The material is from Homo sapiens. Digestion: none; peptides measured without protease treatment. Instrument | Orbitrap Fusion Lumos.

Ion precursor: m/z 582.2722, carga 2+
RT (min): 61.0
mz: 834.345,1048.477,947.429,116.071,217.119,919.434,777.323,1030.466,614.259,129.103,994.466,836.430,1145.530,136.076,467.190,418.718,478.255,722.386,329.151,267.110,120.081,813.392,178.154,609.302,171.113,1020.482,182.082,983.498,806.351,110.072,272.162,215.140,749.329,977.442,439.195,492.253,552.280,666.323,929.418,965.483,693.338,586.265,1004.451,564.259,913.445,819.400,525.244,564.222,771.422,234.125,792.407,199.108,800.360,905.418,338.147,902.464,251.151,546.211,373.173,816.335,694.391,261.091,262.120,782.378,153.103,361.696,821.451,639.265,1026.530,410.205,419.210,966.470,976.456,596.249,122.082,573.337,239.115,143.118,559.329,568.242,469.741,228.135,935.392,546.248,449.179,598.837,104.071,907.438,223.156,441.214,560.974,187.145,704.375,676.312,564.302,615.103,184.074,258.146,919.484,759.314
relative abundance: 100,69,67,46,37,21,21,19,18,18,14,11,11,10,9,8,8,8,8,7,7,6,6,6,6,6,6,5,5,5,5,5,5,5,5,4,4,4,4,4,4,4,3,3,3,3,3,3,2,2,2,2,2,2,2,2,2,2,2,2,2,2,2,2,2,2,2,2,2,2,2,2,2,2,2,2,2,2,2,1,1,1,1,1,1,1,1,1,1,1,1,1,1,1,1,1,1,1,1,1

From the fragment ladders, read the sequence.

Precursor neutral mass is 1162.530 Da (m/z 582.2722, charge state 2+).

b-ion ladder, read starting at the N-terminus, from a single proton (1.007):
b2 267.110: +266.103 = a gap that may be E + H (this step gives no order)
b3 338.147: +71.037 = A
b4 467.190: +129.043 = E
b5 614.259: +147.069 = F
b6 777.323: +163.064 = Y
b7 834.345: +57.022 = G
b8 947.429: +113.084 = L/I
b9 1048.477: +101.048 = T
Whole peptide (MH+, less water) minus the last b ion: 97.05 = P

Partial sequence: [gap 266.103]AEFYGLTP. L stands for leucine or isoleucine, which have the same mass.

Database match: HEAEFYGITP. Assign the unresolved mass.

266.103 Da is HE, whose residues add up to 266.102.
Peptide mass: 1162.529 Da (calculated).

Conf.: 99%
Fragment assignments:
110.072	Imm-H
116.071	y1+
120.081	Imm-F
136.076	Imm-Y
143.118	internal GI-CO
171.113	internal GI
187.145	internal IT-CO
199.108	y2-H2O+
215.140	internal IT
217.119	y2+
239.115	a2+
267.110	b2+
272.162	internal GIT
338.147	b3+
439.195	a4+
449.179	b4-H2O+
467.190	b4+
586.265	a5+
596.249	b5-H2O+
614.259	b5+
749.329	a6+
759.314	b6-H2O+
777.323	b6+
806.351	a7+
816.335	b7-H2O+
834.345	b7+
919.434	a8+
929.418	b8-H2O+
947.429	b8+
1020.482	a9+
1030.466	b9-H2O+
1048.477	b9+